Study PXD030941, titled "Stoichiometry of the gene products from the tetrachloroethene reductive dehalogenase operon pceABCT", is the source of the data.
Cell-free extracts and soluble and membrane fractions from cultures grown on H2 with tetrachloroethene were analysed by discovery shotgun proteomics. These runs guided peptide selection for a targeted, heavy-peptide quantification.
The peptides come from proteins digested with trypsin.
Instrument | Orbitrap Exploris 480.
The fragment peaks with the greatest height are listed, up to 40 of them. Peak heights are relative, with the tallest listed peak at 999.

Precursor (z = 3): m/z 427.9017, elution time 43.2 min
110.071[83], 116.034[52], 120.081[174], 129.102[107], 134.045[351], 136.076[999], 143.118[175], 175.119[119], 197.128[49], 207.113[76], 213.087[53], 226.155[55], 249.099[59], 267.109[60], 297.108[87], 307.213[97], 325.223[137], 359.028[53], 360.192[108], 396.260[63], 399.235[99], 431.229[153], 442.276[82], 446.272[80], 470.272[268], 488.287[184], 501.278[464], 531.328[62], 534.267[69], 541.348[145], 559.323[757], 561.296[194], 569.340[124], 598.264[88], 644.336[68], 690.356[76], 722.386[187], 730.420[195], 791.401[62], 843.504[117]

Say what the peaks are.
y1 +R at 175.119, y4 +PQT at 501.278, b3 +RLE at 399.235, b4 +A at 470.272, b5 +V at 569.340, b8-NH3++ at 431.229, a4 at 442.276, a5 at 541.348

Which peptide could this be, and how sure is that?
#1 RLEAVPDPQTR (confidence 99%)

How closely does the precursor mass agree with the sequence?
Calc. m/z 427.9018, error -0.3 ppm.